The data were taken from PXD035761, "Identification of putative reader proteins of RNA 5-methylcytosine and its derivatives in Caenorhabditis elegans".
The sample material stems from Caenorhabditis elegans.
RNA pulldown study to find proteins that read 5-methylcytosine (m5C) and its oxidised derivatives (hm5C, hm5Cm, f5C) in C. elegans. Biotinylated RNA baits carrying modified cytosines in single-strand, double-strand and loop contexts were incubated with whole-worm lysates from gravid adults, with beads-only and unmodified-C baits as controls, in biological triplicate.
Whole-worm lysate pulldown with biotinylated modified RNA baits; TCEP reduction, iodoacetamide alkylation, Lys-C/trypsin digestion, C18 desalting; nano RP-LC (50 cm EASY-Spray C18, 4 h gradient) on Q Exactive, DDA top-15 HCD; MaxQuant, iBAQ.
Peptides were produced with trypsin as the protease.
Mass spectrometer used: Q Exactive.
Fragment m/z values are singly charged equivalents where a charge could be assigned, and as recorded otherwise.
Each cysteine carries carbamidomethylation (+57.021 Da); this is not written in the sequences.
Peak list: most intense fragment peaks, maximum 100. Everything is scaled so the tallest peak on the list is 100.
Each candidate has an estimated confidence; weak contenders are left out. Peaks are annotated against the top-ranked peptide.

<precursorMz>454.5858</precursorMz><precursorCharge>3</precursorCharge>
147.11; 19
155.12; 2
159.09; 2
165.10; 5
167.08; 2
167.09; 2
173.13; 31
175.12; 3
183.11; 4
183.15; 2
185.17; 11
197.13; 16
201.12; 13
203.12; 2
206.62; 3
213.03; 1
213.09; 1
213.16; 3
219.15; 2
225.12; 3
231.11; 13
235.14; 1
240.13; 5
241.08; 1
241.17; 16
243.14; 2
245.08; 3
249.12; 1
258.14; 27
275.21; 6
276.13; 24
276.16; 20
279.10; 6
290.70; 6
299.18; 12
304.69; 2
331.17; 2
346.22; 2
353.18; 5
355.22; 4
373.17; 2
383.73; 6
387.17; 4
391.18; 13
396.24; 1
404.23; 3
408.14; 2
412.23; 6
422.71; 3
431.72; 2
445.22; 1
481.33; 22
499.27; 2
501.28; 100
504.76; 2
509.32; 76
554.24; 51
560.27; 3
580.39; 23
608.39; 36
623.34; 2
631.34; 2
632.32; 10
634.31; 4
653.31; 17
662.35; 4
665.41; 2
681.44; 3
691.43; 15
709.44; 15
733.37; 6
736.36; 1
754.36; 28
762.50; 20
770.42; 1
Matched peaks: 147.11 y1, 276.16 y2, 391.18 y3, 554.24 y4, 653.31 y5, 754.36 y6, 299.18 b3, 396.24 b4, 509.32 b5, 608.39 b6, 304.69 b6 2+, 709.44 b7, 355.22 b7 2+, 258.14 y2-H2O, 373.17 y3-H2O, 736.36 y6-H2O, 691.43 b7-H2O, 346.22 b7-H2O 2+, 481.33 a5, 580.39 a6, 681.44 a7, 173.13 internal VT-CO, 183.11 internal VT-H2O, 185.17 internal LV-CO, 201.12 internal VT, 213.16 internal LV, 245.08 internal DE, 279.10 internal YD, 408.14 internal YDE
Assignment: AARPLVTVYDEK, 99%
Modified residues: none | Molecular formula: C61H100N16O19 | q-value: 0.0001 | From protein: Large ribosomal subunit protein uL4 (rpl-4, O02056) | Residues: 2-13 | Organism: Caenorhabditis elegans | Observed mass: 1360.736 Da | Order not fixed by the main ion series: A1-R3